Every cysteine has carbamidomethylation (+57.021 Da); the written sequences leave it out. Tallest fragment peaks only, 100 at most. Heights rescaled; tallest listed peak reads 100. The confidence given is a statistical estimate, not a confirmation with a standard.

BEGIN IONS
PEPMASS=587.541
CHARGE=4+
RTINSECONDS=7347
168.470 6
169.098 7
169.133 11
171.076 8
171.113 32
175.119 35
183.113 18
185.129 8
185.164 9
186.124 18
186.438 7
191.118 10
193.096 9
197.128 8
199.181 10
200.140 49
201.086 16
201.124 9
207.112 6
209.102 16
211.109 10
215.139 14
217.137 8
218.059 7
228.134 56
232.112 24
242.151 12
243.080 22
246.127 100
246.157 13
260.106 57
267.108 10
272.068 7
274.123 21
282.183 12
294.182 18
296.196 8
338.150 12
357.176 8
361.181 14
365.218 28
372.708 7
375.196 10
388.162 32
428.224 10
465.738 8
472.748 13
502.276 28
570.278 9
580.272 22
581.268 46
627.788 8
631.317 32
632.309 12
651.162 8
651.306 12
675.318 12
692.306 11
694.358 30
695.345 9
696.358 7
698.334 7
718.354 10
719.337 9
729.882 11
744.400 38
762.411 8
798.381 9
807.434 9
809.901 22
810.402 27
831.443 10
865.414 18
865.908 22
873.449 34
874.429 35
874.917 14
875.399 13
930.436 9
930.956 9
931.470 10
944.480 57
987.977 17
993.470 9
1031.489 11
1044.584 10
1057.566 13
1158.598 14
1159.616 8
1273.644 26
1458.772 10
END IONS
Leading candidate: VCLNIECGKDTLAELEHAFK - confident
Modifications: only the fixed ones | Formula: C101H163N27O33S2 | Monoisotopic mass: 2346.1348 Da | Cleavages seen: 16 of 19 | From protein: Small ribosomal subunit protein bS6 (rpsF, Q1LLW8) | Organism: Cupriavidus metallidurans | Observed mass: 2346.135 Da | Residues the ladder does not order: V1-C2, G8-K9, F19-K20
Matched peaks:
y2	294.182
y3	365.218
y3++	183.113
y4	502.276
y5	631.317
y5+++	211.109
y6	744.400
y6++	372.708
y7	873.449
y8	944.480
y8++	472.748
y9	1057.566
y10	1158.598
y11	1273.644
y13	1458.772
y13++	729.882
y14++	809.901
y15++	874.429
y16++	930.956
y17++	987.977
b2	260.106
y7-H2O++	428.224
y15-H2O++	865.414
y15-NH3++	865.908
a2	232.112
internal NIE	357.176
internal CLN	388.162
y14++ M+1	810.402

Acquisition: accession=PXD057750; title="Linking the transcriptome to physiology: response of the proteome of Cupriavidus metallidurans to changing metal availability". Material from Cupriavidus metallidurans CH34 was analysed. Recorded for this sample: medium: Tris-buffered mineral salt medium with sodium gluconate. Digested with trypsin. Data were collected with HCD fragmentation on Orbitrap Exploris 480.